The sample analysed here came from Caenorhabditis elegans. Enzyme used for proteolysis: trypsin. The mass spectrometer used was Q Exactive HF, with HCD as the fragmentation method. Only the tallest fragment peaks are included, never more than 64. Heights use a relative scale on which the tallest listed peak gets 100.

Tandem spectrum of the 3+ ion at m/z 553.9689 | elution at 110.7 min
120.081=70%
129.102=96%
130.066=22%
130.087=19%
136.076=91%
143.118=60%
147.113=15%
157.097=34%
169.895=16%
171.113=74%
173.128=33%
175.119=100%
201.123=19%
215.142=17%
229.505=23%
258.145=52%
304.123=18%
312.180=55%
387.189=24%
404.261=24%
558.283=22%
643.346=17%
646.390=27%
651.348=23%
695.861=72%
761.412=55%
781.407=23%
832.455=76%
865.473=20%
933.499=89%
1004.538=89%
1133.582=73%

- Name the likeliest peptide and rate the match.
  VGLSGLEATADEITKR, confident, 99%

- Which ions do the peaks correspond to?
    175.119 y1
  404.261 y3
  646.390 y5
  761.412 y6
  832.455 y7
  933.499 y8
  1004.538 y9
  1133.582 y10
  695.861 y13^2
  157.097 b2
  558.283 y10-H2O^2
  643.346 y12-H2O^2
  129.102 a2
  143.118 int. GL-CO
  171.113 int. GL
  173.128 int. LS-CO
  201.123 int. LS
  258.145 int. GLS
  387.189 int. SGLE

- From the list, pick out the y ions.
  y1, y3, y5, y6, y7, y8, y9, y10 and y13.